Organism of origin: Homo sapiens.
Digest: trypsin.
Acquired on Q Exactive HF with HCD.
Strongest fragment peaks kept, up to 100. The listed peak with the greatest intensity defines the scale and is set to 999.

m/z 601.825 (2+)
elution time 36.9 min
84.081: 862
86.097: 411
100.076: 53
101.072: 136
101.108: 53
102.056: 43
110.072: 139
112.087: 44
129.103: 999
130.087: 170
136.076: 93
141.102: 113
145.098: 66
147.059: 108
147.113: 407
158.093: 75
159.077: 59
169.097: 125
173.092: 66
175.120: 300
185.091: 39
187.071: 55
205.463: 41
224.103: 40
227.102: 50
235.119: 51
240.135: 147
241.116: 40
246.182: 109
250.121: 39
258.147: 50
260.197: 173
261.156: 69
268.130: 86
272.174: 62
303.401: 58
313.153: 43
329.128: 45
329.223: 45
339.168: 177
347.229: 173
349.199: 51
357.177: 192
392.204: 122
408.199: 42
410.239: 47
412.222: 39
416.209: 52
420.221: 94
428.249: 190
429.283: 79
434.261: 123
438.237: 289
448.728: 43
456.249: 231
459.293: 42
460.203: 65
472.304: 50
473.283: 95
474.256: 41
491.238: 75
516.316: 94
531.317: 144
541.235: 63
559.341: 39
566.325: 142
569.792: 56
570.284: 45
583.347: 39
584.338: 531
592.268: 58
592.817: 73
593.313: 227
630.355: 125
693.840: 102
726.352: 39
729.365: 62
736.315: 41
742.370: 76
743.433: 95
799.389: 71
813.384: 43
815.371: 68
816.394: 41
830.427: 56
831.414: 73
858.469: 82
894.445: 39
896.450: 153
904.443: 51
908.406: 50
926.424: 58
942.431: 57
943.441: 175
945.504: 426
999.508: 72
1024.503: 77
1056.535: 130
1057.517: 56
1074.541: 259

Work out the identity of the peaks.
y1 147.113, y2 260.197, y4 459.293, y5 516.316, y6 630.355, y7 743.433, y8 858.469, y9 945.504, y10 1074.541, b2 258.147, b4 460.203, b8++ 408.199, b9 943.441, b10 1056.535, y1-H2O 129.103, y1-NH3 130.087, y10-NH3 1057.517, b2-H2O 240.135, b2-NH3 241.116, b7-H2O 726.352, b9-NH3 926.424, a1 101.108, p-H2O++ 592.817, p-NH3++ 593.313, immonium K-NH3 84.081, immonium L/I 86.097, immonium Q 101.072, immonium E 102.056

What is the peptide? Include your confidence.
KESDLNGAQIK, probability 99%

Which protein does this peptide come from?
Lamin-B1 (LMNB1, P20700), residues 124 to 134.

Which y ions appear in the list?
y1, y2, y4, y5, y6, y7, y8, y9 and y10.